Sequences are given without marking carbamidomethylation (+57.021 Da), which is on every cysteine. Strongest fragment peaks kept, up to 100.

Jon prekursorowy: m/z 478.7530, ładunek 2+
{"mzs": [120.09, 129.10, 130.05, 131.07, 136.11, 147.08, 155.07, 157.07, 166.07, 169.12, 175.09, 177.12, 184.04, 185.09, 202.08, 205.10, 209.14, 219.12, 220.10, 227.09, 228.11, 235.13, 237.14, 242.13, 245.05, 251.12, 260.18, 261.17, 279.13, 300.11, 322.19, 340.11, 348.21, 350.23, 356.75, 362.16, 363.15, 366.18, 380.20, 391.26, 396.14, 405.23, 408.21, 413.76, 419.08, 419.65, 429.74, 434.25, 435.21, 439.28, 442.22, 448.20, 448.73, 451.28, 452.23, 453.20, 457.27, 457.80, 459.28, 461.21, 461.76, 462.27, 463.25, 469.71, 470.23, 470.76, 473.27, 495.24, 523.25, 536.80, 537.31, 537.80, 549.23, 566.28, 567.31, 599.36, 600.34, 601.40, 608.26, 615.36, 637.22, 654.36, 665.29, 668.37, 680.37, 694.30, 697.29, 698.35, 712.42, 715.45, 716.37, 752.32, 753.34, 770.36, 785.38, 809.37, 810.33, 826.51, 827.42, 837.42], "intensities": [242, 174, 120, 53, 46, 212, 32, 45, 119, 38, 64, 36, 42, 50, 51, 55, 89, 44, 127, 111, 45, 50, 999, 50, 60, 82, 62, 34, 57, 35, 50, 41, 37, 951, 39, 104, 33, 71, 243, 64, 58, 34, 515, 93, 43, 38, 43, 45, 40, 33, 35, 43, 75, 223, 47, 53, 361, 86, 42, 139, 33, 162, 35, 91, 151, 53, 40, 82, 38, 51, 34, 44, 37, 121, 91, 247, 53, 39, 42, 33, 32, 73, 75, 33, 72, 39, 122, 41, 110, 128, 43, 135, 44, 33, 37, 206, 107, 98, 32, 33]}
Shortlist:
  [Carbamyl]-SNLHAMIK (75%)
Assigned peaks: y5+ = 599.36, y1+ = 147.08, y1-H2O+ = 129.10, y4+ = 462.27, b6+ = 697.29, b5+ = 566.28, b2-H2O+ = 227.09, y6+ = 712.42, y7+ = 826.51, y7++ = 413.76, precursor-H2O++ = 469.71, b4+ = 495.24, b6-NH3+ = 680.37, y3+ = 391.26, y2+ = 260.18, b2+ = 245.05, y5+ iso1 = 600.34, b6+ iso1 = 698.35, b5-NH3+ = 549.23, y4+ iso1 = 463.25, y7+ iso1 = 827.42

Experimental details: The sample was obtained from Homo sapiens. The peptides come from proteins digested with trypsin. Instrument and fragmentation method: Orbitrap Fusion Lumos, HCD. Fragment m/z values are accurate only to about 0.5.